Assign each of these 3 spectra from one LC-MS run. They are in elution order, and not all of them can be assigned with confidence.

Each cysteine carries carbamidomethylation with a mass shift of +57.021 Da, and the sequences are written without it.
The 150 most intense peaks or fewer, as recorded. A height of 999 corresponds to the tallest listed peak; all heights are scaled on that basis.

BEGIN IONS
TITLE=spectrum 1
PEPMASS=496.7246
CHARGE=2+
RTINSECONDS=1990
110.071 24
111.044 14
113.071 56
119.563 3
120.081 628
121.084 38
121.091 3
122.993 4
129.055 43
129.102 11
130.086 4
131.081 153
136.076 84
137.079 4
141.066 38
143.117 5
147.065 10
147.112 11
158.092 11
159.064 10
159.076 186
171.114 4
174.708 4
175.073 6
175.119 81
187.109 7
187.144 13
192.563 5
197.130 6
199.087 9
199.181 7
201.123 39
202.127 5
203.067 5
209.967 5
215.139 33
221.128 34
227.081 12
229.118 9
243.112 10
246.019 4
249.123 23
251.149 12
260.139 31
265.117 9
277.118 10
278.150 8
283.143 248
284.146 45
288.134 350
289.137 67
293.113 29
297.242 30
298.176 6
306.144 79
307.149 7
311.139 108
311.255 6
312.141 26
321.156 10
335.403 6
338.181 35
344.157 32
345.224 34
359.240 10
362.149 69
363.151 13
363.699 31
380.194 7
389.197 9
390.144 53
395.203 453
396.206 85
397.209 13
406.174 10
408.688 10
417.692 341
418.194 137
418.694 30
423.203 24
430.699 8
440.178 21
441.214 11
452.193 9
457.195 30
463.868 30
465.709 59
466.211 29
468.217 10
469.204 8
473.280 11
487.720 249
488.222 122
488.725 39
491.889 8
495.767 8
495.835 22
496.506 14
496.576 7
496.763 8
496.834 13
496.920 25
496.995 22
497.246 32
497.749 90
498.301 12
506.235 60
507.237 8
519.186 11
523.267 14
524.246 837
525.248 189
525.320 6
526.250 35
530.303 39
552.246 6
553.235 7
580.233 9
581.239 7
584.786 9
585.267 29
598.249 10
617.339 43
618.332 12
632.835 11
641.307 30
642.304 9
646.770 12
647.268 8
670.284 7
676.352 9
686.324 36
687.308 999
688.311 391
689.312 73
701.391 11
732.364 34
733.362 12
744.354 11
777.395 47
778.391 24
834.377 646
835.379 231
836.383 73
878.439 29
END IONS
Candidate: GTFYQ(+0.98)GYR, firm
Bond coverage: 7 of 7
Protein: Proto-oncogene vav (VAV1, P15498)
Location: 538-545
Marked peaks:
y(5): 687.31
y(4): 524.25
y(6): 834.38
F immonium: 120.08
y(3): 395.20
y(5) iso1: 688.31
b(3)-H2O: 288.13
y(6)++: 417.69
prec-H2O++: 487.72
internal FY-CO: 283.14
y(6) iso1: 835.38
y(4) iso1: 525.25
b(2): 159.08
a(2): 131.08
y(6)++ iso1: 418.19
prec-H2O++ iso1: 488.22
internal FY: 311.14
y(3) iso1: 396.21
Y immonium: 136.08
y(1): 175.12
b(3): 306.14
y(6) iso2: 836.38
y(5) iso2: 689.31
b(3)-H2O iso1: 289.14
y(4)-H2O: 506.24
internal FY-CO iso1: 284.15
prec-H2O++ iso2: 488.73
b(2)-H2O: 141.07
F immonium iso1: 121.08
y(4) iso2: 526.25
y(2): 338.18
internal TF-CO: 221.13
y(5)++: 344.16
y(6)++ iso2: 418.69
internal YQ(+0.98): 293.11
internal FY iso1: 312.14
internal TF: 249.12
internal FYQ(+0.98): 440.18
y(3) iso2: 397.21
y(1)-NH3: 158.09
a(4): 441.21
y(7)++: 468.22
y(2)-NH3: 321.16
b(5): 598.25
b(5)-H2O: 580.23
internal YQ(+0.98)-CO: 265.12
b(4): 469.20
y(4)-H2O iso1: 507.24
a(3): 278.15
b(3) iso1: 307.15
y(5)-NH3: 670.28
b(5)-H2O iso1: 581.24
Y immonium iso1: 137.08

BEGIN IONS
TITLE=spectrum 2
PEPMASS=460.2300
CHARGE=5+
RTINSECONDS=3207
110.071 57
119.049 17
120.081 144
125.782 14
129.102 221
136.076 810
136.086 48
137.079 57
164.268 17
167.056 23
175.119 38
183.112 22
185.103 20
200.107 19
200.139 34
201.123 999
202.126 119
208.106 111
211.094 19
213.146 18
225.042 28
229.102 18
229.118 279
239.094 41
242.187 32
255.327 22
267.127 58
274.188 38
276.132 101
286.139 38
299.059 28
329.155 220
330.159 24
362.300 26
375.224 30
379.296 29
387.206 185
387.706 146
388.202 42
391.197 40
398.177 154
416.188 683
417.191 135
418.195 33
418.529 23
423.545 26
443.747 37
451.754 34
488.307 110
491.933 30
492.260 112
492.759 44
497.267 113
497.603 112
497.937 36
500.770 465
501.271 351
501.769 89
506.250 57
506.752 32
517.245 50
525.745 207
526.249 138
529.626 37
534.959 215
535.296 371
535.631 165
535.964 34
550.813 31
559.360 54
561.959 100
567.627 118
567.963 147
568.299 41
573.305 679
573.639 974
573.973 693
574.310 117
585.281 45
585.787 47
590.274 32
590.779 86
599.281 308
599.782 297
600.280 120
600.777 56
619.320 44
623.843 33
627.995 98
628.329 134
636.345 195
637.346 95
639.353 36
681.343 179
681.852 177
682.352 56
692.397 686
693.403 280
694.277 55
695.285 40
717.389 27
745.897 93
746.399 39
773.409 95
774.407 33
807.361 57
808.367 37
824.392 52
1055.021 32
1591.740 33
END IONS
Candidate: RGDSYDLKDFVNLHSFQVR as its M+1 isotope, fair; or RGDSYDLKDFVN(+0.98)LHSFQVR, speculative
Protein: Proto-oncogene vav (VAV1, P15498)
Location: 437-455
Marked peaks, taking the likeliest candidate:
internal DL-CO: 201.12
y(14)+++ iso1: 573.64
Y immonium: 136.08
y(14)+++ iso2: 573.97
b(4): 416.19
y(14)+++: 573.31
y(8)++: 500.77
y(13)+++ iso1: 535.30
y(8)++ iso1: 501.27
b(10)++: 599.28
b(10)++ iso1: 599.78
internal DL: 229.12
b(3): 329.16
y(13)+++: 534.96
b(9)++: 525.75
y(5): 636.35
y(6)++: 387.21
y(11)++: 681.34
y(13)+++ iso2: 535.63
b(4)-H2O: 398.18
y(6)++ iso1: 387.71
F immonium: 120.08
b(9)++ iso1: 526.25
b(4) iso1: 417.19
b(10)++ iso2: 600.28
internal DL-CO iso1: 202.13
y(14)+++ iso3: 574.31
y(12)+++: 497.27
y(12)+++ iso1: 497.60
y(8)-NH3++: 492.26
internal FQ: 276.13
y(5) iso1: 637.35
y(6): 773.41
y(8)++ iso2: 501.77
b(10)-H2O++ iso1: 590.78
H immonium: 110.07
Y immonium iso1: 137.08
b(7): 807.36
b(10)++ iso3: 600.78
b(6): 694.28
y(5)-NH3: 619.32
y(8)-NH3++ iso1: 492.76
internal KDF: 391.20
b(6) iso1: 695.29
y(1): 175.12
y(2): 274.19
y(7)++: 443.75
b(7) iso1: 808.37
y(12)+++ iso2: 497.94
y(13)+++ iso3: 535.96
b(4) iso2: 418.20
y(10)++: 623.84
y(6) iso1: 774.41
internal LK: 242.19
b(10)-H2O++: 590.27
b(3) iso1: 330.16

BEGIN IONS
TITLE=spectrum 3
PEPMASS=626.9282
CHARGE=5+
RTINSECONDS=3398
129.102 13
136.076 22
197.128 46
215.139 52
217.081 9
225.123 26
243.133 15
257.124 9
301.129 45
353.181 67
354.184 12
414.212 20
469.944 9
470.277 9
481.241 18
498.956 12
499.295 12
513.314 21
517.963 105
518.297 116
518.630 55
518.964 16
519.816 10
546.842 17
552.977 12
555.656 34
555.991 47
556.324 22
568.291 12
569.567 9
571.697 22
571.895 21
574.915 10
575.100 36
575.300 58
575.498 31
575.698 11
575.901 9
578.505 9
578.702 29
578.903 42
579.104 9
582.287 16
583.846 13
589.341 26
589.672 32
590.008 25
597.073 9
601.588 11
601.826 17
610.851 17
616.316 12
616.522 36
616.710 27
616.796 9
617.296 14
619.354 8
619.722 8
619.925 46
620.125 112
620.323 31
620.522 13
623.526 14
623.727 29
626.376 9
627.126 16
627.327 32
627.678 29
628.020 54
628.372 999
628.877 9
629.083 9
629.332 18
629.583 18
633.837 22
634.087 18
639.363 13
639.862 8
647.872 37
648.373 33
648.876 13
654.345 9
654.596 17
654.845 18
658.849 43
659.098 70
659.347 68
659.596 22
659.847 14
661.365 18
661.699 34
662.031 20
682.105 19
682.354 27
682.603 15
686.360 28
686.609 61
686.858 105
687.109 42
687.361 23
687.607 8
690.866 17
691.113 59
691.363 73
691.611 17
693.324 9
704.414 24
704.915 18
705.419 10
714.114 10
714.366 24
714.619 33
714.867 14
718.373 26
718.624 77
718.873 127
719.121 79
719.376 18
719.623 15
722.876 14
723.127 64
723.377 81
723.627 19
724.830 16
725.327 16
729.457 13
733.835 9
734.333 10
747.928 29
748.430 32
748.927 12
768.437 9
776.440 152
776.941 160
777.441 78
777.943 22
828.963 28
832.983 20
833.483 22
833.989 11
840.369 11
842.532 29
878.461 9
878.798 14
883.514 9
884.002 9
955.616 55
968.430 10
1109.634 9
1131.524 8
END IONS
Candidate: EIQQTEEKYTDTLGSIQQHFLKPLQR, good
Bond coverage: 11 of 25
Protein: Proto-oncogene vav (VAV1, P15498)
Location: 201-226
Marked peaks:
y(13)++ iso1: 776.94
y(13)++: 776.44
y(13)+++ iso1: 518.30
y(13)+++: 517.96
y(13)++ iso2: 777.44
b(3)-H2O: 353.18
y(13)+++ iso2: 518.63
a(2): 215.14
y(14)+++ iso1: 555.99
y(24)^5 iso2: 578.90
y(10)++: 647.87
y(14)+++: 555.66
y(17)+++ iso1: 661.70
y(10)++ iso1: 648.37
y(15)+++ iso1: 589.67
y(12)++ iso1: 748.43
y(12)++: 747.93
y(24)^5 iso1: 578.70
prec-NH3^5 iso1: 623.73
y(15)+++: 589.34
b(2)-H2O: 225.12
y(15)+++ iso2: 590.01
y(11)++: 704.41
y(13)++ iso3: 777.94
Y immonium: 136.08
y(14)+++ iso2: 556.32
y(14)++ iso1: 833.48
y(4): 513.31
y(14)++: 832.98
y(17)+++ iso2: 662.03
y(17)+++: 661.37
b(4)-H2O: 481.24
y(11)++ iso1: 704.92
b(12)-NH3++: 725.33
y(13)+++ iso3: 518.96
b(5)-H2O: 582.29
b(12)-H2O++: 724.83
b(2): 243.13
prec-NH3^5: 623.53
y(9)++: 583.85
y(10)++ iso2: 648.88
y(10)-NH3++: 639.36
y(12)+++ iso1: 499.30
y(12)+++: 498.96
b(3)-H2O iso1: 354.18
y(12)++ iso2: 748.93
y(14)++ iso2: 833.99
b(7)-H2O: 840.37
y(8)++: 519.82
y(11)++ iso2: 705.42
b(12)++ iso1: 734.33
y(11)+++ iso1: 470.28
y(11)+++: 469.94
b(10)-H2O++: 616.80
b(12)++: 733.84
y(24)^5 iso3: 579.10
y(24)^5: 578.51
y(15)++: 883.51
y(10)-NH3++ iso1: 639.86
b(9)-H2O: 1131.52

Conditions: The sample is from Homo sapiens. Cleaved with trypsin. Precursors were fragmented using HCD.